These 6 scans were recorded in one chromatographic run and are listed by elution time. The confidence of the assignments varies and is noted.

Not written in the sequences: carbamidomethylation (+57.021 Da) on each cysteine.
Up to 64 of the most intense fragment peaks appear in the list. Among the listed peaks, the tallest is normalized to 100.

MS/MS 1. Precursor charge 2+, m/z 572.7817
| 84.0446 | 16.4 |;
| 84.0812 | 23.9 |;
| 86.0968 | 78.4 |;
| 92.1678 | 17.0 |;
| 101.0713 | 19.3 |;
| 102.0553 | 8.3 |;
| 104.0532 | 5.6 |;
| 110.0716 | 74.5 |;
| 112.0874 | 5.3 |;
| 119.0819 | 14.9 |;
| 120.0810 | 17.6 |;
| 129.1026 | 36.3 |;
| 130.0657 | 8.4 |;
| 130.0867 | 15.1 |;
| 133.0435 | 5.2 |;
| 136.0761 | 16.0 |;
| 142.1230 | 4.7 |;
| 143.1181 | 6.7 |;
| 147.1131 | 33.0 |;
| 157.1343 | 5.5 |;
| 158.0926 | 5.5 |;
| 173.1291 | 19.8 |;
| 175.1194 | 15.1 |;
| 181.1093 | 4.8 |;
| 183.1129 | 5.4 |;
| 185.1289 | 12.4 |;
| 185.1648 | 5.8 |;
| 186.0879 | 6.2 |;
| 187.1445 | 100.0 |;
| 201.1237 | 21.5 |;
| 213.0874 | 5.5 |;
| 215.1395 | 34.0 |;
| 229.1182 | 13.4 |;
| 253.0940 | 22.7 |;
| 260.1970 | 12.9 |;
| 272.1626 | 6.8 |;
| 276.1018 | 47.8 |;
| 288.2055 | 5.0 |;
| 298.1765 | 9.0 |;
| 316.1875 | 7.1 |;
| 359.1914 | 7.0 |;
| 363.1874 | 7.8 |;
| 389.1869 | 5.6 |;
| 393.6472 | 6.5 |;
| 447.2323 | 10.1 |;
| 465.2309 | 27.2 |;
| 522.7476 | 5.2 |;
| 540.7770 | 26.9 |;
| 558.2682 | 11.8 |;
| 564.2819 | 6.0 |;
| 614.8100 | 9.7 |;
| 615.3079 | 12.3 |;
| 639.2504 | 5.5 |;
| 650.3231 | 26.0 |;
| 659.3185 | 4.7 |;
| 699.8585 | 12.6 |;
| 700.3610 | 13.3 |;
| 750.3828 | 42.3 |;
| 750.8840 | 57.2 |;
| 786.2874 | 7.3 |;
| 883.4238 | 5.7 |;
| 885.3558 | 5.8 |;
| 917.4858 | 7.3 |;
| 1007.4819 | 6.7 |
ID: HDEAWM(+15.99)VLK
Est. probability: 0.99
Intensity explained: 35% | Cleavages seen: 6 of 8 | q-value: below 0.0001 | Organism: Mus musculus
Matched peaks: {"imm. L/I": 86.10, "imm. H": 110.07, "y1-H2O": 129.10, "y1": 147.11, "p-CH4SO²⁺": 540.78, "imm. K-NH3": 84.08, "b2": 253.09, "imm. E-H2O": 84.04, "y1-NH3": 130.09, "y2": 260.20, "imm. E": 102.06, "b6": 786.29, "y8": 1007.48, "b6²⁺": 393.65, "b7": 885.36, "imm. M": 104.05, "b5": 639.25}

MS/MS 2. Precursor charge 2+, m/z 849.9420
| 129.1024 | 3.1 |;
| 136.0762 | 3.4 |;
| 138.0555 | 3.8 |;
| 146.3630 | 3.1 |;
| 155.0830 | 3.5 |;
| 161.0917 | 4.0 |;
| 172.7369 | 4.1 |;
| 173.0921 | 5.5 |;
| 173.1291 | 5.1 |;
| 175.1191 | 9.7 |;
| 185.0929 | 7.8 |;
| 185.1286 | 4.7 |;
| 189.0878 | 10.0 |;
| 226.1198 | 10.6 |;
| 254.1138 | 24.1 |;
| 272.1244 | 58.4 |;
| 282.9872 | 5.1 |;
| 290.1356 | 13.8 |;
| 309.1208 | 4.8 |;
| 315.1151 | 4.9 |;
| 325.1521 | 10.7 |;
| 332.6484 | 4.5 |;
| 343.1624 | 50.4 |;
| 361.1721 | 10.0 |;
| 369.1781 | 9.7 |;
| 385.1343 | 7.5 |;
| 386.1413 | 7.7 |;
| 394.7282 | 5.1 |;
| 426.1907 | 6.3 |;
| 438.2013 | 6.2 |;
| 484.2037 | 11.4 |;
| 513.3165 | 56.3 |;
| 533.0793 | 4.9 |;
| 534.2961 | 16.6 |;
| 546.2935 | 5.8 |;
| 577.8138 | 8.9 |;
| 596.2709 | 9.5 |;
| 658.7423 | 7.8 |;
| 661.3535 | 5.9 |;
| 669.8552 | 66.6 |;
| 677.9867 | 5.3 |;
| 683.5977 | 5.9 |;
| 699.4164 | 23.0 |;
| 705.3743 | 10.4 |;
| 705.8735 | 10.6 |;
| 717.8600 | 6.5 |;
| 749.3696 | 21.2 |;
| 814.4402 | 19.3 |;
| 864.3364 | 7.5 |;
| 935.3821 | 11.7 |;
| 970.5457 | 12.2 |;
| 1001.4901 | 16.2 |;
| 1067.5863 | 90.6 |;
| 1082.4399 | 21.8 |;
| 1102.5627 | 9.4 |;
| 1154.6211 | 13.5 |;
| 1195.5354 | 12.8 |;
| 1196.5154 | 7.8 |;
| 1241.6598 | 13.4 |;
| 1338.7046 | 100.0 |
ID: TSTAPSSPGVDSVPLQR
Est. probability: 0.99
Intensity explained: 67% | Cleavages seen: 10 of 16 | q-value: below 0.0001 | Organism: Mus musculus
Matched peaks: {"y13": 1338.70, "y10": 1067.59, "y13²⁺": 669.86, "b3-H2O": 272.12, "y4": 513.32, "b4-H2O": 343.16, "y6": 699.42, "y7": 814.44, "y10²⁺": 534.30, "b3": 290.14, "y11": 1154.62, "y12": 1241.66, "y14²⁺ isotope": 705.87, "y14²⁺": 705.37, "b2": 189.09, "b4": 361.17, "y1": 175.12, "PSSP internal": 369.18, "y11²⁺": 577.81, "PS internal": 185.09, "TA internal": 173.09, "a2": 161.09, "PG internal": 155.08}

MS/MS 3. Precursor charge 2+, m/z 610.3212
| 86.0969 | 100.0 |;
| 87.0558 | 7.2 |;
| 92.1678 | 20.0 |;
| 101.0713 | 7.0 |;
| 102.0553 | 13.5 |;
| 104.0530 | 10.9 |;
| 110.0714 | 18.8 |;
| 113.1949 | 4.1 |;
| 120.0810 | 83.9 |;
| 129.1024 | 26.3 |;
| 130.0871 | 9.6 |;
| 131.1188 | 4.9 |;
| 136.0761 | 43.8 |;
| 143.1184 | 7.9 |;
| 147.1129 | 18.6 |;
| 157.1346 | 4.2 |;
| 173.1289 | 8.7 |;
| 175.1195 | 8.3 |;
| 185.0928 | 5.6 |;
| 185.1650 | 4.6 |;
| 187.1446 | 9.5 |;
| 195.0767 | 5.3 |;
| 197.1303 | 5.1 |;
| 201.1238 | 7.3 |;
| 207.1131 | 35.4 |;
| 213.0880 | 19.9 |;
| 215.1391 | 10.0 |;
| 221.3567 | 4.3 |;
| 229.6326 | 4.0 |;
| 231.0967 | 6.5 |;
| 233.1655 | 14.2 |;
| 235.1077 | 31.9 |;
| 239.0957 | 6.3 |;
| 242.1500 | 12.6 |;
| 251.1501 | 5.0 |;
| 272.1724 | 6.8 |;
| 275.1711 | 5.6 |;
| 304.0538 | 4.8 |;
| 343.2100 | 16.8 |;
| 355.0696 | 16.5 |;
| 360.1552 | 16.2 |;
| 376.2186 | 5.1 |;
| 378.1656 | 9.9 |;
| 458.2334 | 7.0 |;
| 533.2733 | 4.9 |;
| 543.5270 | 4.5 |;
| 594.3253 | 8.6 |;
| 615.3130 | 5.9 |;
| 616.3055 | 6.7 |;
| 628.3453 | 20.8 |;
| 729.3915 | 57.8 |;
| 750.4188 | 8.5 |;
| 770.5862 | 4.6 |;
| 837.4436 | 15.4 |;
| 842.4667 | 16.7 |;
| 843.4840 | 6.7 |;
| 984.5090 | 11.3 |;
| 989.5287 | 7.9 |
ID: ETFITGLDAPR
Est. probability: 0.99
Intensity explained: 49% | Cleavages seen: 8 of 10 | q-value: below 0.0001 | Organism: Mus musculus
Matched peaks: {"imm. L/I": 86.10, "imm. F": 120.08, "y7": 729.39, "y6": 628.35, "b2-H2O": 213.09, "y3": 343.21, "y8": 842.47, "b3-H2O": 360.16, "a1": 102.06, "IT internal": 215.14, "b3": 378.17, "IT-CO internal": 187.14, "y1": 175.12, "y9": 989.53, "y4": 458.23, "y2": 272.17, "b2": 231.10, "IT-H2O internal": 197.13}

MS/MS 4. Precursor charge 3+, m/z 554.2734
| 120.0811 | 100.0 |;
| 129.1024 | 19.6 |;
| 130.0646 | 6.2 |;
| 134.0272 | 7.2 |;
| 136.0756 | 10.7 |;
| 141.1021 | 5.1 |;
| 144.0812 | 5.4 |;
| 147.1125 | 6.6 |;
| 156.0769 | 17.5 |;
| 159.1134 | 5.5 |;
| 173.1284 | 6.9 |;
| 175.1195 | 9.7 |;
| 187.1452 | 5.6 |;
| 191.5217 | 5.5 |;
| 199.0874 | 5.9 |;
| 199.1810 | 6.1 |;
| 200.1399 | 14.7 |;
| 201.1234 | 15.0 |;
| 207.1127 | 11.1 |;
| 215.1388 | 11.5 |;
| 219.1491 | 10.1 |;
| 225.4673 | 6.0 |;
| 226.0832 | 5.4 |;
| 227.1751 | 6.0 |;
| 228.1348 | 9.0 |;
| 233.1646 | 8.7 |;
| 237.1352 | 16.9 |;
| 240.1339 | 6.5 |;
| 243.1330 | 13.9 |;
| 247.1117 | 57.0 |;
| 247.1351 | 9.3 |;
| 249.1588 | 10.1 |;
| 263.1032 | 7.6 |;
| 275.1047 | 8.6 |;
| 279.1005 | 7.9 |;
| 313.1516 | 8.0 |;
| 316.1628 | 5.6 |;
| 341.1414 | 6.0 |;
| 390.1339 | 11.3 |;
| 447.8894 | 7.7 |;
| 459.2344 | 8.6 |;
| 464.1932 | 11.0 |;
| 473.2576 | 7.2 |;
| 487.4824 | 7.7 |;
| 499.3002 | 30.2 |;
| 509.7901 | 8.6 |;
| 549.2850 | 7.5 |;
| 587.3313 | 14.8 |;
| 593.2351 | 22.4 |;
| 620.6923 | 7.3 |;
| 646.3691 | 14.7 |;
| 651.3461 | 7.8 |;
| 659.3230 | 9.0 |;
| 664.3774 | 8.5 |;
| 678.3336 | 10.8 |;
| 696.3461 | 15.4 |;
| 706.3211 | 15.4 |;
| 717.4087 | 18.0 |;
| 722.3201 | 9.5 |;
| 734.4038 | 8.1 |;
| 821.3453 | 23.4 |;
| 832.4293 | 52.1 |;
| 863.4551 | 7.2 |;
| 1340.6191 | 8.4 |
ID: no reliable match
Several fragments fit a peptide of similar m/z: HVPGASFFDIEECR, charge 3, m/z 555.25; its peaks: y1 175.12, b2 237.14, y3 464.19, y4 593.24, b7 696.35, y5 706.32, y6 821.35

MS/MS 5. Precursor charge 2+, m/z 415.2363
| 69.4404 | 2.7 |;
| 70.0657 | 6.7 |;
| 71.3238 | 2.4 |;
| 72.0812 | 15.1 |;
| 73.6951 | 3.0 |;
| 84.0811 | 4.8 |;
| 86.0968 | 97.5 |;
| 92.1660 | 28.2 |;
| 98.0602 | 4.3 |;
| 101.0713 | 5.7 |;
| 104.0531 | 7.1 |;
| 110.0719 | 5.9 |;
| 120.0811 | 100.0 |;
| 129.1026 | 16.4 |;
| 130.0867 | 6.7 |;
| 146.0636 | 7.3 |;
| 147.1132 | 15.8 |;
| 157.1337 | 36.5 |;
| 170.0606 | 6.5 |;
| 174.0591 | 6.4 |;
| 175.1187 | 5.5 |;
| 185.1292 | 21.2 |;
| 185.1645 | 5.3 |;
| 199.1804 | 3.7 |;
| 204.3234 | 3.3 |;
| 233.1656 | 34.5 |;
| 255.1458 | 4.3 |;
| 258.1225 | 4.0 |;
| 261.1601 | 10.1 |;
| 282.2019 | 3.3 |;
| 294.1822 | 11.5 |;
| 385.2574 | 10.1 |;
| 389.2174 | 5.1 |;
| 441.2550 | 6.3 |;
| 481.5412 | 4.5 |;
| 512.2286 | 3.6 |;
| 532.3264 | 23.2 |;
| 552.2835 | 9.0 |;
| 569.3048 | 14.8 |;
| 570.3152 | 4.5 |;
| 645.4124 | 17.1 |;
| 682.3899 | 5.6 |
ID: no reliable match

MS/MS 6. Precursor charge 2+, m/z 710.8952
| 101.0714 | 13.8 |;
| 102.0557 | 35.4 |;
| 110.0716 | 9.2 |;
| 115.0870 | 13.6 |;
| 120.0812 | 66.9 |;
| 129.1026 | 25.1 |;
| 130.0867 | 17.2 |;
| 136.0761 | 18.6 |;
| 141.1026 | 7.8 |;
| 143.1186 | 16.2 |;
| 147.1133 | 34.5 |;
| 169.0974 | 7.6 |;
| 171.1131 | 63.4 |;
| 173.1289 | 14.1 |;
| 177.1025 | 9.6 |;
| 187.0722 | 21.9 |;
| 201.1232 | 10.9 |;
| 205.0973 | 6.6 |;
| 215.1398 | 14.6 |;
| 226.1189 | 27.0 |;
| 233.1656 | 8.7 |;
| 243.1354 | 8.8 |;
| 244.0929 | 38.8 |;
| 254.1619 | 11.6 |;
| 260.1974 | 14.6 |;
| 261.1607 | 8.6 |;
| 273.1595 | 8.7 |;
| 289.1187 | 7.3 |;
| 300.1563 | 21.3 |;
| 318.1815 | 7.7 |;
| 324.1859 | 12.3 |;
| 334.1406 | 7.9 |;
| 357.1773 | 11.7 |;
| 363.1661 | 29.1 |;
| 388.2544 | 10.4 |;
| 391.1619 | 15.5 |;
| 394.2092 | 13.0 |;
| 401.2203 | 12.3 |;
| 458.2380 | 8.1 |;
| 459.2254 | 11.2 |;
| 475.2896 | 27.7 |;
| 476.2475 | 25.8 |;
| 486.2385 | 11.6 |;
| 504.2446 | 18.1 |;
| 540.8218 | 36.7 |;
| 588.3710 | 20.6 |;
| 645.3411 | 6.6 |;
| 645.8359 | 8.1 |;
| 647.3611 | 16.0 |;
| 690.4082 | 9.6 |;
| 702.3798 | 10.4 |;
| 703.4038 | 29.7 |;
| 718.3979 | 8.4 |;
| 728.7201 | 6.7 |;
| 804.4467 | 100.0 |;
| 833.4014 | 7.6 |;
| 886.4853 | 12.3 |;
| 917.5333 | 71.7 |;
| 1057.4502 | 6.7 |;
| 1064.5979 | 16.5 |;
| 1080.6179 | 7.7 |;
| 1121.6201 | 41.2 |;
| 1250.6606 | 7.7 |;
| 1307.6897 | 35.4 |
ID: IGEGFLTDLSQLK
Est. probability: 0.99
Intensity explained: 76% | Cleavages seen: 12 of 12 | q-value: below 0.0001 | Organism: Mus musculus
Matched peaks: {"y7": 804.45, "y8": 917.53, "imm. F": 120.08, "b2": 171.11, "y10": 1121.62, "GEG internal": 244.09, "imm. E": 102.06, "y12": 1307.69, "y1": 147.11, "y6": 703.40, "y4": 475.29, "a5": 476.25, "y1-H2O": 129.10, "GE internal": 187.07, "b3": 300.16, "y5": 588.37, "b5": 504.24, "y1-NH3": 130.09, "y9": 1064.60, "a2": 143.12, "GEGF internal": 391.16, "y2": 260.20, "LT internal": 215.14, "LS-CO internal": 173.13, "imm. Q": 101.07, "y7-NH3²⁺": 394.21, "b4": 357.18, "b5-H2O": 486.24, "LS internal": 201.12, "y3": 388.25, "p-NH3²⁺": 702.38, "GF-CO internal": 177.10, "FL-CO internal": 233.17, "FL internal": 261.16, "y12-NH3²⁺": 645.84, "EGF internal": 334.14, "GFL internal": 318.18, "y11": 1250.66, "b8": 833.40, "y12-H2O²⁺": 645.34, "GF internal": 205.10}

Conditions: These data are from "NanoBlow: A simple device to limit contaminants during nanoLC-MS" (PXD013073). The biological material was derived from Mus musculus. Sample conditions: material: brain tryptic digest; dose: 100 ng peptide injected. Enzymatic digestion was performed using trypsin. The instrument in this experiment was Q Exactive; ions were fragmented by HCD.